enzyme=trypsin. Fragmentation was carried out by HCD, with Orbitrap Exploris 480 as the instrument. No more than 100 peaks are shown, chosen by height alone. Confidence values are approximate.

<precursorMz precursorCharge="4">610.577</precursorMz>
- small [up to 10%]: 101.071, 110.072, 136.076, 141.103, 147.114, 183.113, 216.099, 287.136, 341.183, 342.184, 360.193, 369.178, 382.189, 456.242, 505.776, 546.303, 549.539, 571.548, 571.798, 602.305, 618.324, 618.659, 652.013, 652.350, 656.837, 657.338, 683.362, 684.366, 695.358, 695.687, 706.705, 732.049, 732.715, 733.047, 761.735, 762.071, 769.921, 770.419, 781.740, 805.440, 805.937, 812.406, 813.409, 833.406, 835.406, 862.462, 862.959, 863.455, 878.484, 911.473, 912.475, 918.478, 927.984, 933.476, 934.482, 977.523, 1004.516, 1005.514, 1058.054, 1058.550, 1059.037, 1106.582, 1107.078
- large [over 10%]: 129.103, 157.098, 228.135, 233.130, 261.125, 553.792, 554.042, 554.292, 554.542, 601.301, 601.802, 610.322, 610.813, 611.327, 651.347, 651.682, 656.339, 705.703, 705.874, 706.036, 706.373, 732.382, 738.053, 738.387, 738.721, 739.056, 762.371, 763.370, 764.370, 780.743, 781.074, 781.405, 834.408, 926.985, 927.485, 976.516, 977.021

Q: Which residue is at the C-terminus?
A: K (lysine).

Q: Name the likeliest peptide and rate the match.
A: VGAPYVENAKVTAEVVEHGRGEK (0.99)

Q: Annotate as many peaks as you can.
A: y20^3 isotope 738.387, y20^3 738.053, y20^4 isotope 554.042, y20^3 2nd isotope 738.721, y20^4 553.792, b2 157.098, y19^3 isotope 706.036, y19^3 705.703, y18^3 651.347, y20^3 3rd isotope 739.056, y19^3 2nd isotope 706.373, y18^3 isotope 651.682, y17^2 926.985, y18^2 isotope 977.021, y18^2 976.516, y17^2 isotope 927.485, y22^3 isotope 781.074, int(PY-28) 233.130, a2 129.103, int(PY) 261.125, b3 228.135, y22^3 780.743, y12^2 656.339, y13^2 705.874, y22^3 2nd isotope 781.405, y6 683.362, y19^2 isotope 1058.550, y19^2 1058.054, y21^3 761.735, y7 812.406, y16^2 862.462, y21^3 isotope 762.071, y18^2 2nd isotope 977.523, y18^3 2nd isotope 652.013, y17^2 2nd isotope 927.984, y6^2 342.184, y8 911.473, y16^2 isotope 862.959, y17^3 618.324, y14^2 769.921, y5 546.303, y12^2 isotope 656.837, y15^2 805.440, y14^2 isotope 770.419, int(PYV) 360.193, y19^3 3rd isotope 706.705, y9^2 505.776, y15^2 isotope 805.937, y17-17^2 918.478, y22^3 3rd isotope 781.740, y8 isotope 912.475, y20^2 isotope 1107.078, imm Y 136.076, y8^2 456.242, y20^2 1106.582, y16^2 2nd isotope 863.455, y17^3 isotope 618.659, y18^3 3rd isotope 652.350, y6 isotope 684.366, y1 147.114, y21^4 isotope 571.798, y7 isotope 813.409, imm H 110.072, y21^4 571.548, y12^2 2nd isotope 657.338
Probable second peptide in the scan: QSAVAPEMMVR (2+, m/z 609.81): b2 216.099, b3 287.136, b6 554.292, y6 762.371, y7 833.406